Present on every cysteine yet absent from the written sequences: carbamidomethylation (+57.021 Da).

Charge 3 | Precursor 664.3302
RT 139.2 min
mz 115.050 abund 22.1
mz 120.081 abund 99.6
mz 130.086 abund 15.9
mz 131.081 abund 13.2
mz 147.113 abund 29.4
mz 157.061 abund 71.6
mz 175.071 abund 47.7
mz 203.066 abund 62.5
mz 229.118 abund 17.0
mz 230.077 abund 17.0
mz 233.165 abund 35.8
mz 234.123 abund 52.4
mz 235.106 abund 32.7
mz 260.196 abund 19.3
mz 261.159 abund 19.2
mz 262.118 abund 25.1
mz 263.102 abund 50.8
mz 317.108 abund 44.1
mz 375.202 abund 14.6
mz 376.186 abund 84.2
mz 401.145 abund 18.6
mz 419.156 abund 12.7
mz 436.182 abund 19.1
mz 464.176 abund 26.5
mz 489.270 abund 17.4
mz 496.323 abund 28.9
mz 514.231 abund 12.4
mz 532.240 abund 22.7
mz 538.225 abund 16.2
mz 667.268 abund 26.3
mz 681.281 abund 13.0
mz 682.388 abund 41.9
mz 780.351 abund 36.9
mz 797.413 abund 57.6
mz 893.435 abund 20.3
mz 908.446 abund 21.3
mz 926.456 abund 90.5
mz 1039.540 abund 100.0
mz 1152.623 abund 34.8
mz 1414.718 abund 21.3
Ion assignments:
- y_1, 147.113
- y_2, 260.196
- y_4, 496.323
- y_6, 682.388
- y_7, 797.413
- y_8, 926.456
- y_9, 1039.540
- y_10, 1152.623
- y_12, 1414.718
- b_2, 203.066
- b_3, 317.108
- b_4, 464.176
- y_1-NH3, 130.086
- y_8-H2O, 908.446
- a_2, 175.071
- a_4, 436.182
- internal ID, 229.118
- internal DN, 230.077
- internal FI-CO, 233.165
- internal NF-CO, 234.123
- internal DF-CO, 235.106
- internal FI, 261.159
- internal NF, 262.118
- internal DF, 263.102
- internal NFI, 375.202
- internal FID, 376.186
- internal IDFL, 489.270
- immonium F, 120.081
Possible sequences: {"SDNFIDFLLEDGEHVIK": "high"}
Elemental formula: C90H135N21O30
Calculated mass: 1989.9684 Da
Explained intensity: 80%
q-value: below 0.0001
Neutral mass: 1989.969 Da

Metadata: Sample origin: Mus musculus. Experimental condition: genotype: wild type; material: bladder; extract: integral membrane fraction (carbonate-extracted); time: adult. Digest: trypsin.